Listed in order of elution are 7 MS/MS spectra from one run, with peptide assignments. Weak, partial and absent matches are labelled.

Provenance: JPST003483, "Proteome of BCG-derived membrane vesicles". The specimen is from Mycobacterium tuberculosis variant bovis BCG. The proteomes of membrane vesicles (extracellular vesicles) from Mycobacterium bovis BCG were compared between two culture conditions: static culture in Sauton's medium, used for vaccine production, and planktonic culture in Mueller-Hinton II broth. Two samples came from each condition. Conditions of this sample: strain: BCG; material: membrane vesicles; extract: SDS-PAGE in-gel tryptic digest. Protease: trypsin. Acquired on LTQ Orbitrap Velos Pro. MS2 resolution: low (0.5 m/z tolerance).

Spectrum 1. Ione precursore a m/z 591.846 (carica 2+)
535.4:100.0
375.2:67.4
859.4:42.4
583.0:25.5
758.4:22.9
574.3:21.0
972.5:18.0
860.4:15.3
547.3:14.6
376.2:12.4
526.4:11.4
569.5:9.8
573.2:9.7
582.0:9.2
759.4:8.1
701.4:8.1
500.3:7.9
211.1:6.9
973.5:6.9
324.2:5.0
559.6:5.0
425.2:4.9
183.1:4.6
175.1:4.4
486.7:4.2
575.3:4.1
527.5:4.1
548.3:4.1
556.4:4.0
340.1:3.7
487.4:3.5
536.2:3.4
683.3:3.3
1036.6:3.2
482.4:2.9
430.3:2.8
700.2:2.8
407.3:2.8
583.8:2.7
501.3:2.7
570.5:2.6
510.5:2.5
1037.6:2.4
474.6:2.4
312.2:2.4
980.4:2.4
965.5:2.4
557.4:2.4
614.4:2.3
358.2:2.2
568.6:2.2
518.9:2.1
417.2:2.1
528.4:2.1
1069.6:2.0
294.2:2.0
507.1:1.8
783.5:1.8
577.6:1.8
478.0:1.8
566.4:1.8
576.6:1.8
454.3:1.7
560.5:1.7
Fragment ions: a2+ 183.1, b2+ 211.1, b3+ 324.2, b4-H2O+ 407.3, b4+ 425.2, y8++ 430.3, y9++ 486.7, y4+ 500.3, y4+ isotope 501.3, y10-H2O++ 526.4, y10++ 535.4, p-H2O++ 583.0, y5+ 614.4, y6+ 701.4, y7+ 758.4, y7+ isotope 759.4, y8+ 859.4, y8+ isotope 860.4, b9+ 965.5, y9+ 972.5, y9+ isotope 973.5, b10+ 1036.6, b10+ isotope 1037.6
Assignment: IPITGSNPK(+57.02)AK (fair)

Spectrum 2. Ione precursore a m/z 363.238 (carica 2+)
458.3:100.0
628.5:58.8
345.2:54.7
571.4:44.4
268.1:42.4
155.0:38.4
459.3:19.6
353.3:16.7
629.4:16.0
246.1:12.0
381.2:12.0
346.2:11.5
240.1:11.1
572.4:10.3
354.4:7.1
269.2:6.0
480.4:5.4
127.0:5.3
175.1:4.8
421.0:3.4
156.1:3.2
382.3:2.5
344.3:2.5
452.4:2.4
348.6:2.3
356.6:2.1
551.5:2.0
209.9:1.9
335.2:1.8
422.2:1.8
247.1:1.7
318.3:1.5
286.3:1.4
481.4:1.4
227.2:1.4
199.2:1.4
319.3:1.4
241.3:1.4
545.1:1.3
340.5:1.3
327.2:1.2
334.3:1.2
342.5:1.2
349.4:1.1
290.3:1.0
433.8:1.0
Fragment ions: a2+ 127.0, b2+ 155.0, y1+ 175.1, a3+ 240.1, y2+ 246.1, b3+ 268.1, y3+ 345.2, a4+ 353.3, b4+ 381.2, b4+ isotope 382.3, a5+ 452.4, y4+ 458.3, y4+ isotope 459.3, b5+ 480.4, b5+ isotope 481.4, y5+ 571.4, y5+ isotope 572.4, y6+ 628.5, y6+ isotope 629.4
Assignment: PGIIVAR (firm)
Calculated mass: 724.4596 Da
Protein match: Putative isocitrate lyase subunit A (aceAa, O07718)
Protein's organism: Mycobacterium tuberculosis
Peptide ends: one end was not made by the enzyme

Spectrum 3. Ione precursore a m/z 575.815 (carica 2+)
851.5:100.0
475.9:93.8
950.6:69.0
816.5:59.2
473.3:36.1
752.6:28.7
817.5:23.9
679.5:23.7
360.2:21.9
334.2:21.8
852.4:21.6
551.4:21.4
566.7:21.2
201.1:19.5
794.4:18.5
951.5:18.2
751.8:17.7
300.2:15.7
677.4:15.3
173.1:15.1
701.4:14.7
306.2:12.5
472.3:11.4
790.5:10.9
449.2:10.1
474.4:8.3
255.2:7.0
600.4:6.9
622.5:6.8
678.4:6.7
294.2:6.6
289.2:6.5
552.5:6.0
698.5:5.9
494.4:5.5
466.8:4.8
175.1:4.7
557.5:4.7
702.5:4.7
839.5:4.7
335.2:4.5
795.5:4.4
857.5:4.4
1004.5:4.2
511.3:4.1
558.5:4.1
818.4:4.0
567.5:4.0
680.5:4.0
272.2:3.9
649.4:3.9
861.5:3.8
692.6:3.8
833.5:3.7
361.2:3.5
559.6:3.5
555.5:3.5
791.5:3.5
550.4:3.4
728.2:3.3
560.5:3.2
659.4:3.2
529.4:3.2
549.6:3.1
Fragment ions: a2+ 173.1, b2+ 201.1, a3+ 272.2, y2+ 294.2, b3+ 300.2, b5+ 472.3, y10++ 475.9, y4+ 494.4, b6-H2O+ 511.3, b6+ 529.4, y5+ 551.4, y5+ isotope 552.5, p-H2O++ 566.7, b7+ 600.4, y6+ 622.5, y7+ 679.5, y7+ isotope 680.5, y8+ 794.4, y8+ isotope 795.5, y9-H2O+ 833.5, b10-H2O+ 839.5, y9+ 851.5, y9+ isotope 852.4, b10+ 857.5, y10+ 950.6, y10+ isotope 951.5, b11+ 1004.5
Assignment: SLVGDGAGSIFK (good)
Calculated mass: 1149.6030 Da
Protein match: Murein polymerase (ponA2, A0A5R1Z6W3)
Protein's organism: Mycobacterium tuberculosis
Peptide ends: one end was not made by the enzyme

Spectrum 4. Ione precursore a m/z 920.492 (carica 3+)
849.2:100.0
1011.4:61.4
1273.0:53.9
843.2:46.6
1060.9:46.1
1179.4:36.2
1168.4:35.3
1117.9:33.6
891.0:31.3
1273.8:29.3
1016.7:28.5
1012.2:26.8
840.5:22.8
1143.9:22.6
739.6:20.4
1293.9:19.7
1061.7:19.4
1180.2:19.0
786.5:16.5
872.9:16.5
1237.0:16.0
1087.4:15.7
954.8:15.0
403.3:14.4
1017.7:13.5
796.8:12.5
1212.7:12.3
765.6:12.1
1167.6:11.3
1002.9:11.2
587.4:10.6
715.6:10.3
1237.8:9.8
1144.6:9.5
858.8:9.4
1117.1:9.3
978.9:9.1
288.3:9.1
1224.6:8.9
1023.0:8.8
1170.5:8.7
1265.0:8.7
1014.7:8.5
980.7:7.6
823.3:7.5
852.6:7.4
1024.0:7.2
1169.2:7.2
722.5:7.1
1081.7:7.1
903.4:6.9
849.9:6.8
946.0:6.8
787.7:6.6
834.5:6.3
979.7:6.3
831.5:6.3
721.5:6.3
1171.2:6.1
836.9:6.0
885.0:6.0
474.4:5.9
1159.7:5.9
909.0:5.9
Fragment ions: none made
Assignment: no peptide assigned

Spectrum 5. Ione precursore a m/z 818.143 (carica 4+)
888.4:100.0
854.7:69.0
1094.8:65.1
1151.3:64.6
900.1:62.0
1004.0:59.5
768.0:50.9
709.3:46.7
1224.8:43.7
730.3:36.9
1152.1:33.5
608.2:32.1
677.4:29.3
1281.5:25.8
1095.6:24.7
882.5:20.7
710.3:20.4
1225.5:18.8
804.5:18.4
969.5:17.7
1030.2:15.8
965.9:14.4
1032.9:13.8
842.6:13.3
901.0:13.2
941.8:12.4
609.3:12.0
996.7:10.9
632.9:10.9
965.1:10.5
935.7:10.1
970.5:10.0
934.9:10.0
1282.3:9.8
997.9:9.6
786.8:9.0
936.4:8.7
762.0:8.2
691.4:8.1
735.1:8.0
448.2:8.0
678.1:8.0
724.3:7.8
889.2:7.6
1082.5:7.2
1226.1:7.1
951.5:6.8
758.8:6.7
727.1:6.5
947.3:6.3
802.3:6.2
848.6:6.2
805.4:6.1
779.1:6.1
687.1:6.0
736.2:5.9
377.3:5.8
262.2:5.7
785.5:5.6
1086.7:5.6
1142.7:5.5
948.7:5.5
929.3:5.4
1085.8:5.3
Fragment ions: y2+ 262.2, y3+ 377.3, y4+ 448.2, y5+ 608.2, y5+ isotope 609.3, b19+++ 632.9, b14++ 677.4, y6-H2O+ 691.4, y6+ 709.3, y6+ isotope 710.3, b21+++ 730.3, b15++ 735.1, b22+++ 768.0, y7-H2O+ 804.5, b17++ 842.6, b24+++ 854.7, b25+++ 888.4, b18++ 900.1, b26+++ 941.8, b19++ 948.7, y8-H2O+ 951.5, b27+++ 965.1, y8+ 969.5, y8+ isotope 970.5, b20++ 1030.2, y19++ or b21++ 1094.8, b22++ 1151.3, b23++ 1224.8, b24++ 1281.5
Assignment: N(+0.98)GAAVLHPHIAGLTDSQDPYELFLTC(+57.02)ADSR (fair)

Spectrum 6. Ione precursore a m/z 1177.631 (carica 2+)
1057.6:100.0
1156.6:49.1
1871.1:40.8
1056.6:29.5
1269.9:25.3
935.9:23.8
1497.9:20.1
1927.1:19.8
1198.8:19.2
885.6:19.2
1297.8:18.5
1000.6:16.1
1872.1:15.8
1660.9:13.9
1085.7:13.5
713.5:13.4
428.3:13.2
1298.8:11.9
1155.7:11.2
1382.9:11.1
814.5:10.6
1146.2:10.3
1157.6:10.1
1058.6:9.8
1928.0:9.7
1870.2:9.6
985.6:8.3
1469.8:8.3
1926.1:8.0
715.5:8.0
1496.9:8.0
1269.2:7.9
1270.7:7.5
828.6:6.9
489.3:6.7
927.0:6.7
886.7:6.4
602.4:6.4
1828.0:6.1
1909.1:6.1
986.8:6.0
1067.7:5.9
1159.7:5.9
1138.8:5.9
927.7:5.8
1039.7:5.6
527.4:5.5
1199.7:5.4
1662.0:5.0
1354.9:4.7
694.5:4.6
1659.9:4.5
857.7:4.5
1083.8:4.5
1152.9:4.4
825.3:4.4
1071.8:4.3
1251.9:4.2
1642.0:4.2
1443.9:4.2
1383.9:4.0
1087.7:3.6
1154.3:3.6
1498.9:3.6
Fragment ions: y4+ 428.3, y5+ 527.4, b7+ 694.5, y7+ 713.5, y8+ 828.6, b8+ 857.7, y9+ 885.6, y9+ isotope 886.7, y19++ 985.6, y10+ 1000.6, y11-H2O+ 1039.7, y11+ 1057.6, y11+ isotope 1058.6, b10-H2O+ 1067.7, y21++ 1071.8, b10+ 1085.7, y12-H2O+ 1138.8, y12+ 1156.6, y12+ isotope 1157.6, b11+ 1198.8, b11+ isotope 1199.7, y13+ or a12+ 1269.9, b12+ 1297.8, b12+ isotope 1298.8, b13+ 1354.9, y14+ 1382.9, y14+ isotope 1383.9, b14+ 1469.8, y15+ 1497.9, b16+ 1642.0, y16+ 1660.9, y16+ isotope 1662.0, b18+ 1828.0, y18+ 1871.1, y18+ isotope 1872.1, b19-H2O+ 1909.1, b19+ 1927.1, b19+ isotope 1928.0
Assignment: LVGDVPIYDIIVGN(+0.98)GDGEVPLAK (firm)
Calculated mass: 2353.2417 Da
Protein match: Uncharacterized protein Rv2219 (Rv2219, P9WLI1)
Protein's organism: Mycobacterium tuberculosis

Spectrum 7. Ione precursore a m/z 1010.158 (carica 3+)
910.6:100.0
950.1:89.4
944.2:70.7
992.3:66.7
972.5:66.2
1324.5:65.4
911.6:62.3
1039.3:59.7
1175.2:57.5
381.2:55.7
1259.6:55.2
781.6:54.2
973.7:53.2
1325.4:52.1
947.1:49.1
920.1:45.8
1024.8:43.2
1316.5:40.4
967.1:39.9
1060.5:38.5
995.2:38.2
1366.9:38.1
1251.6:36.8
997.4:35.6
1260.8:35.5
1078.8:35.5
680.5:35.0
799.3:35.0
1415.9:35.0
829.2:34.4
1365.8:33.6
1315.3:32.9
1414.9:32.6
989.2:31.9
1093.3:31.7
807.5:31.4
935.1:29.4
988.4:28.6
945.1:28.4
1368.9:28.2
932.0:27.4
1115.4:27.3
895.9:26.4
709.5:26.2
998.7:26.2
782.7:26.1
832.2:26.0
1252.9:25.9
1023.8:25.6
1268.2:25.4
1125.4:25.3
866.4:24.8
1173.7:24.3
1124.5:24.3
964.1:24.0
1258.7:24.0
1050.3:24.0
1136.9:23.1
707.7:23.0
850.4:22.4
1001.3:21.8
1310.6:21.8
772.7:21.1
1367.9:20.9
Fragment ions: y3+ 381.2, y5+ 680.5, b14-H2O++ 772.7, y6+ 781.6, y6+ isotope 782.7, b15++ 832.2, y7+ 910.6, y7+ isotope 911.6, b17++ 947.1, y8+ 1023.8, b20++ 1124.5, y9+ 1136.9, a10+ 1173.7, b21++ 1175.2, y10+ 1251.6, b11+ 1258.7, b22++ 1268.2, y11+ 1366.9, y11+ isotope 1367.9, b13+ 1414.9, b13+ isotope 1415.9
Assignment: LEADHEYLTEGGVFTN(+0.98)DLIETWISFK (speculative)